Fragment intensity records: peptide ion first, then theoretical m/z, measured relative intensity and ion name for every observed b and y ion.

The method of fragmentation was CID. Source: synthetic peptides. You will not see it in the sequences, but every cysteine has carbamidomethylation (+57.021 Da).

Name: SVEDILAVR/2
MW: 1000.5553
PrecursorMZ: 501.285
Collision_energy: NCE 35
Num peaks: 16
175.1190 11 y1
187.1077 30 b2
274.1874 27 y2
316.1503 9 b3
345.2245 50 y3
408.2347 17 y7^2+
431.1772 12 b4
457.7689 5 y8^2+
458.3085 67 y4
544.2613 30 b5
571.3926 13 y5
657.3454 23 b6
686.4196 31 y6
728.3825 15 b7
815.4622 100 y7
827.4509 8 b8

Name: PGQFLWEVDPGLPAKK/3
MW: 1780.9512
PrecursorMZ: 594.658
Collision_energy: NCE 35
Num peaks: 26
283.1401 7 b3
346.2449 4 y3
355.7316 100 y7^2+
413.2451 7 y8^2+
430.2085 8 b4
443.2976 24 y4
462.7793 8 y9^2+
527.3006 8 y10^2+
543.2925 25 b5
556.3817 4 y5
613.4032 11 y6
620.3402 12 y11^2+
676.8823 5 y12^2+
710.4559 66 y7
729.3719 21 b6
750.4165 14 y13^2+
814.4457 10 y14^2+
825.4828 22 y8
842.9565 21 y15^2+
858.4145 25 b7
924.5513 8 y9
957.4828 6 b8
1053.5939 4 y10
1072.5098 40 b9
1226.5841 4 b11
1339.6681 2 b12

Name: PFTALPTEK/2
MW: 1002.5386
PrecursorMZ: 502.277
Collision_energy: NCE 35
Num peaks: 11
245.1284 28 b2
346.1761 10 b3
417.2133 7 b4
453.7502 1 y8^2+
474.2558 22 y4
530.2973 10 b5
587.3399 13 y5
658.3770 21 y6
759.4247 100 y7
857.4404 2 b8
906.4931 11 y8

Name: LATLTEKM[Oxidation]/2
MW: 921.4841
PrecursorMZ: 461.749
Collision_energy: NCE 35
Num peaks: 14
166.0532 16 y1
185.1284 37 b2
286.1761 21 b3
294.1482 11 y2
369.6888 26 y6^2+
399.2602 11 b4
423.1908 21 y3
500.3079 5 b5
524.2385 84 y4
629.3505 5 b6
637.3225 32 y5
738.3702 100 y6
757.4454 26 b7
809.4073 5 y7

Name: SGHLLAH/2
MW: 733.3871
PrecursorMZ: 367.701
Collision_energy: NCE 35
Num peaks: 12
156.0768 33 y1
227.1139 8 y2
254.6475 1 b5^2+
282.1197 14 b3
295.6741 100 y5^2+
324.1848 11 y6^2+
340.1979 14 y3
395.2037 7 b4
453.2820 23 y4
508.2878 6 b5
579.3250 21 b6
590.3409 2 y5

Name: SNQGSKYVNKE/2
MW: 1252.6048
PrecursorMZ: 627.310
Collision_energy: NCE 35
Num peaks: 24
202.0822 12 b2
276.1554 23 y2
330.1408 16 b3
383.1799 4 b7^2+
387.1623 9 b4
390.1983 44 y3
390.7162 7 y6^2+
432.7141 2 b8^2+
462.7429 2 y8^2+
474.1943 21 b5
489.2667 46 y4
526.7722 70 y9^2+
553.7831 42 b10^2+
583.7936 49 y10^2+
602.2892 23 b6
652.3301 60 y5
765.3526 47 b7
780.4250 28 y6
864.4210 98 b8
867.4570 44 y7
924.4785 82 y8
978.4639 100 b9
1052.5371 7 y9
1106.5588 9 b10

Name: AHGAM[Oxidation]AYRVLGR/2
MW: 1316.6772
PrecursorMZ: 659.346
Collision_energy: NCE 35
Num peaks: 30
209.1033 96 b2
232.1404 17 y2
266.1248 17 b3
278.1208 4 b6^2+
337.1619 30 b4
345.2245 25 y3
359.6525 5 b7^2+
382.2323 3 y6^2+
417.7509 12 y7^2+
437.7031 5 b8^2+
444.2929 78 y4
484.1973 22 b5
487.2373 56 b9^2+
491.2686 22 y8^2+
526.7871 22 y9^2+
543.7793 59 b10^2+
555.2344 96 b6
572.2900 59 b11^2+
600.3940 55 y5
623.8273 100 y11^2+
718.2977 23 b7
763.4573 16 y6
834.4944 33 y7
874.3988 27 b8
973.4672 18 b9
981.5298 3 y8
1052.5670 7 y9
1086.5513 21 b10
1109.5884 6 y10
1143.5728 78 b11

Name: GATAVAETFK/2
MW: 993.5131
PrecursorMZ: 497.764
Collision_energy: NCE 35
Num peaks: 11
383.2107 42 y7^2+
433.7346 37 y8^2+
471.2562 16 b6
524.2715 33 y4
595.3086 100 y5
600.2988 5 b7
694.3770 84 y6
701.3464 4 b8
765.4141 22 y7
848.4149 4 b9
866.4618 5 y8